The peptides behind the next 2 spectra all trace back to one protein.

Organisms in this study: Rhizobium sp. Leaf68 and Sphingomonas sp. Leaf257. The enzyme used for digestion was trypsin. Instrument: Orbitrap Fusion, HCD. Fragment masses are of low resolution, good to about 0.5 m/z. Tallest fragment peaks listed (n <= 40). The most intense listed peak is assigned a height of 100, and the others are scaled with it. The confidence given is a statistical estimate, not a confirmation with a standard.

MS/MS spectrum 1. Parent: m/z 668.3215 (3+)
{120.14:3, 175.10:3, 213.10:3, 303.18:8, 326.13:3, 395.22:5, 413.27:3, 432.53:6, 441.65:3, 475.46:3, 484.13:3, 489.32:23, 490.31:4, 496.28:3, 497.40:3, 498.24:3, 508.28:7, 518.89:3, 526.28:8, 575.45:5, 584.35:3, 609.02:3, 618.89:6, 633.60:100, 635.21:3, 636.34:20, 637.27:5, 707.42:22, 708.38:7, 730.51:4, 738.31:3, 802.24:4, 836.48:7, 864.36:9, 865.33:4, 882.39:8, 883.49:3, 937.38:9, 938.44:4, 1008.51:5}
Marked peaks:
120.14 Imm-F
175.10 y(1)+
303.18 y(2)+
326.13 b(3)+
395.22 b(4)-H2O+
413.27 b(4)+
441.65 b(9)++
489.32 y(4)+
490.31 y(4)+ M+1
508.28 b(5)-H2O+
526.28 b(5)+
584.35 b(12)++
633.60 y(12)++
636.34 y(5)+
637.27 y(5)+ M+1
707.42 y(6)+
708.38 y(6)+ M+1
738.31 b(7)+
836.48 y(7)+
864.36 b(9)-H2O+
865.33 b(9)-H2O+ M+1
882.39 b(9)+
883.49 b(9)+ M+1
937.38 y(8)+
938.44 y(8)+ M+1
1008.51 y(9)+
Sequences that fit:
1. TSHSIPDGSIATEAFGEQR - 99%

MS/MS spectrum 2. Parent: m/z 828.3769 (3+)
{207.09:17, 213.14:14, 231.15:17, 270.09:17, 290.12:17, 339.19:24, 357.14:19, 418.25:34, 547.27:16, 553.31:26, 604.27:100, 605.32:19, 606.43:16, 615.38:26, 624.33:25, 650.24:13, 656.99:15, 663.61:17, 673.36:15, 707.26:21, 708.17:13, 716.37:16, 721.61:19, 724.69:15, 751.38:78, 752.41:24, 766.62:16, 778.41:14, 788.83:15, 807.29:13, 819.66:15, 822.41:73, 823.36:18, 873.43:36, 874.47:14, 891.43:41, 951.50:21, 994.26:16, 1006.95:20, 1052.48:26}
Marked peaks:
207.09 a(2)+
290.12 y(2)+
418.25 y(3)+
547.27 y(4)+
604.27 y(5)+
605.32 y(5)+ M+1
615.38 b(12)-H2O++
624.33 b(12)++
673.36 b(6)-H2O+ or y(19)+++
716.37 b(14)++
751.38 y(6)+
752.41 y(6)+ M+1
778.41 b(7)+
822.41 y(7)+
823.36 y(7)+ M+1
873.43 b(8)-H2O+
874.47 b(8)-H2O+ M+1
891.43 b(8)+
951.50 y(8)+
1052.48 y(9)+
Sequences that fit:
1. AYMTSHSIPDGSIATEAFGEQRD - 99%

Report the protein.
OmpA family protein (N4G62_03365, A0ABU5LM94, Sphingomonas sanguinis).

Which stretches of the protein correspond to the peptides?
AYMTSHSIPDGSIATEAFGEQRD (325-347), TSHSIPDGSIATEAFGEQR (328-346).

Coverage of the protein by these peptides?
Together they cover 23 out of 375 residues (6%).